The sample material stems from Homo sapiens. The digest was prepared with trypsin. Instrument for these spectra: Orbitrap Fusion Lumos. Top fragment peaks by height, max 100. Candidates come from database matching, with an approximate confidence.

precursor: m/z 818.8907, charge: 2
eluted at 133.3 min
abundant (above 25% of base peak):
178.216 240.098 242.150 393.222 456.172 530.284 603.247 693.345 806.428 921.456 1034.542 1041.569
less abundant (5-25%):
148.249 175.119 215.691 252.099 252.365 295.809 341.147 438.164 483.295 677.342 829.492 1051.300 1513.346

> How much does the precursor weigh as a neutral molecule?
1635.767 Da, from (m/z − 1.00728) × 2.

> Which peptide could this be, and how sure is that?
[Gln->pyro-Glu]-QQTDFLDIYHAFR
Chance of being right: 99%

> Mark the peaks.
175.12: y1
393.22: y3
530.28: y4
693.35: y5
806.43: y6
921.46: y7
1034.54: y8
240.10: b2
341.15: b3
456.17: b4
603.25: b5
438.16: b4-H2O

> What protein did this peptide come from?
LETM1 domain-containing protein 1 (LETMD1, Q6P1Q0), residues 175 to 187.